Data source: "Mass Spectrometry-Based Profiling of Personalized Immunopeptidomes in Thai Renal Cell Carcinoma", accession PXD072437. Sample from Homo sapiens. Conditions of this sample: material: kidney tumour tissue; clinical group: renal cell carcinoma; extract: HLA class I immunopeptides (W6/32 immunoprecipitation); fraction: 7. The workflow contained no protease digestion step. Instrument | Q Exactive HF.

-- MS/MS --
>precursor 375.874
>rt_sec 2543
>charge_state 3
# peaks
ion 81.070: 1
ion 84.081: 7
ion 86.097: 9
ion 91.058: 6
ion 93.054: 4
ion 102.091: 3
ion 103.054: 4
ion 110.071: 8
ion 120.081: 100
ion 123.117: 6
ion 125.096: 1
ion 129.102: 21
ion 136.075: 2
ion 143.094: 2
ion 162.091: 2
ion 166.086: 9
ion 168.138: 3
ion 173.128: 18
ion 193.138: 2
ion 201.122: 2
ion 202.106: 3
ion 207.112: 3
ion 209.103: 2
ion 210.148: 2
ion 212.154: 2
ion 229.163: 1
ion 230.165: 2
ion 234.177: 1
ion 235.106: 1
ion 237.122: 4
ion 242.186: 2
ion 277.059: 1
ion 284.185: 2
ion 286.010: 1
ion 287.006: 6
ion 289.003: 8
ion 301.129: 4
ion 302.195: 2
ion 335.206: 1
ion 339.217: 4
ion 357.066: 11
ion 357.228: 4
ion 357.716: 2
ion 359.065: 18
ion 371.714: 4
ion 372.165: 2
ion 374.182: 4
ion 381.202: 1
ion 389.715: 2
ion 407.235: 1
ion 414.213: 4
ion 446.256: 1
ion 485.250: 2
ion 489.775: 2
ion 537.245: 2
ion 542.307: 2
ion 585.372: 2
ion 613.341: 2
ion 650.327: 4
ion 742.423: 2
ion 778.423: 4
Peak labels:
ion	m/z
imm. K-NH3	84.081
imm. L/I	86.097
imm. H	110.071
imm. F	120.081
imm. Y	136.075
y1	166.086
internal SL-CO	173.128
internal SL	201.122
a2	207.112
internal HA	209.103
b2	235.106
y2	237.122
internal LK	242.186
internal YH	301.129
internal YHA	372.165
y3	374.182
y6-NH3++	381.202
y6++	389.715
internal LYH	414.213
y7++	446.256
internal LYHA	485.250
y8++	489.775
y4	537.245
internal KLYH	542.307
y5	650.327
y6	778.423
Hits:
1) FSLKLYHAF 99%
Chemical formula: C57H80N12O12
Calculated monoisotopic mass: 1124.6019 Da
Intensity explained: 60%
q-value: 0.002
Protein: Plasma protease C1 inhibitor (SERPING1, P05155)
Residues whose order the peaks leave open: none